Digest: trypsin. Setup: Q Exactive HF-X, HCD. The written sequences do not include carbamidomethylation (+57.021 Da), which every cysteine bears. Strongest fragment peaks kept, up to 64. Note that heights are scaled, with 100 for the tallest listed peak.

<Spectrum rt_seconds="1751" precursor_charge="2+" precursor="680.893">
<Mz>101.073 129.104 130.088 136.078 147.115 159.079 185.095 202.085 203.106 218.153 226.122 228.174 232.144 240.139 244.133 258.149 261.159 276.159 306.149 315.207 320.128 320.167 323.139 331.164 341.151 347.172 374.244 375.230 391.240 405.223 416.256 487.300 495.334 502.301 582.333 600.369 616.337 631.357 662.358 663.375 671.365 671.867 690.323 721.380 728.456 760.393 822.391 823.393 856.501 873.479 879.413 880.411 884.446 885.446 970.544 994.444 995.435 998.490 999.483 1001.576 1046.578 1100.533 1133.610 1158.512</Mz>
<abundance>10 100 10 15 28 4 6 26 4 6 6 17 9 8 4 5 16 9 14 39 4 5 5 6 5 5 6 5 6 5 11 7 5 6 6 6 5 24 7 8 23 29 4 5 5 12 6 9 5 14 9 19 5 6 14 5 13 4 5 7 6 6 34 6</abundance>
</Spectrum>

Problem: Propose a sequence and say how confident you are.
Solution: VKYNQQLATPAK
Probability: 99%

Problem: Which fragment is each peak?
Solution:
  129.10 y1-H2O+
  315.21 y3+
  1133.61 y10+
  147.12 y1+
  631.36 y11++
  228.17 b2+
  136.08 Imm-Y
  970.54 y9+
  416.26 y4+
  130.09 y1-NH3+
  101.07 Imm-Q
  218.15 y2+
  1046.58 b9+
  391.24 b3+
  856.50 y8+

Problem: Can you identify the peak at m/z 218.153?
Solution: The signal at m/z 218.153 is annotated y2+: the last 2 residues (AK), charge 1+.